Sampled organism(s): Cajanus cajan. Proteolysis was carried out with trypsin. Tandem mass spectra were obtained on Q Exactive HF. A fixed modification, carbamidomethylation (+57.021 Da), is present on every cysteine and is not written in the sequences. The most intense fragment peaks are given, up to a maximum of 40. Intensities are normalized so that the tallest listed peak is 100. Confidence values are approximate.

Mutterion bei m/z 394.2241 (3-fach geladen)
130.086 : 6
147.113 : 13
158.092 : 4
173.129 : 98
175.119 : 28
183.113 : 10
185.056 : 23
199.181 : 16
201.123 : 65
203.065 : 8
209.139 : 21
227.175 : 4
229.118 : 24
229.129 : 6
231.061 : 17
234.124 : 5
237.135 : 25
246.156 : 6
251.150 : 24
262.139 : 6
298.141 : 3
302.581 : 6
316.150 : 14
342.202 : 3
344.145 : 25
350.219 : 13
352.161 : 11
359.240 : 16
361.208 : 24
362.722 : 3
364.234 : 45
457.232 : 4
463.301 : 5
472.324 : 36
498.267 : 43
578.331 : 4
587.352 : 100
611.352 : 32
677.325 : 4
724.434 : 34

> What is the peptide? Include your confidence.
IDDIIIHVDK
Posterior probability: 99%

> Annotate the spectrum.
130.09 [y1-NH3] | 147.11 [y1] | 201.12 [a2] | 229.12 [b2] | 262.14 [y2] | 316.15 [a3] | 342.20 [DII internal] | 344.15 [b3] | 350.22 [IHV internal] | 352.16 [HVD internal] | 361.21 [y3] | 362.72 [y6++] | 364.23 [IIH internal] | 457.23 [b4] | 463.30 [IIHV internal] | 498.27 [y4] | 611.35 [y5] | 724.43 [y6]

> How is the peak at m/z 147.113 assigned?
Ion y1 is the peak at m/z 147.113: the last residue (K), charge 1+.